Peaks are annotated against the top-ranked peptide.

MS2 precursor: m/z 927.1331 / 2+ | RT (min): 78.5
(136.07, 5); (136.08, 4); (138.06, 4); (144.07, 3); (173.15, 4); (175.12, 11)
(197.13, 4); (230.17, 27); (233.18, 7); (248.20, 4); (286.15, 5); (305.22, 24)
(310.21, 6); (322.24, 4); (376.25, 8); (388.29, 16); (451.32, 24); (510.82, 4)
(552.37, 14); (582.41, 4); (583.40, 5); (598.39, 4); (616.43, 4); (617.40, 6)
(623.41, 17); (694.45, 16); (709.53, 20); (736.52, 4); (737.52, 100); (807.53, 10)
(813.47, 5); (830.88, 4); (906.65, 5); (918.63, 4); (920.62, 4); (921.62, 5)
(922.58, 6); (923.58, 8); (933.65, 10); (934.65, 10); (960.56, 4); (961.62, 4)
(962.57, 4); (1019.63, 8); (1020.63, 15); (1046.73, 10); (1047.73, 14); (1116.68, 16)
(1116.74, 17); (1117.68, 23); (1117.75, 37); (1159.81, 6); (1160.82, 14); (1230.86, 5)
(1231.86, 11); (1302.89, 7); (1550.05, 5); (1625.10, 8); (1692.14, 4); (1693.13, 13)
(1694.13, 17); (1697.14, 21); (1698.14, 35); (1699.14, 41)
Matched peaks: 451.32 = y1 +K(tmtpro), 552.37 = y2 +T, 623.41 = y3 +A, 694.45 = y4 +A, 807.53 = y5 +I, 920.62 = y6 +I, 1116.74 = y8 +PV, 737.52 = b1 +(tmtpro)-K(tmtpro), 933.65 = b3 +PV, 1046.73 = b4 +I, 1159.81 = b5 +I, 1230.86 = b6 +A, 709.53 = a1, 310.21 = internal PVI, 305.22 = cleaved tag, 934.65 = b3 M+1
Putative peptide: (tmtpro)-K(tmtpro)PVIIAATK(tmtpro) (99%)
PTMs: a TMTpro tag on the N-terminus, a TMTpro tag on K1 and a TMTpro tag on K9
Chemical formula: C68[13C]21H156N14[15N]6O20
Calculated monoisotopic mass: 1852.2331 Da
Mass error: +10.0 ppm
Share of listed intensity explained: 38%
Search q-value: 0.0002
Protein's organism: Mus musculus
Residues the ladder does not order: P2-V3

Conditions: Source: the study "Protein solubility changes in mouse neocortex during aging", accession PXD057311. Biological source: Mus musculus. Experimental condition: run type: fraction series; material: neocortex; fraction: basic pH fraction 42. The proteins underwent trypsin digestion. The instrument in this experiment was Orbitrap Exploris 480; ions were fragmented by HCD.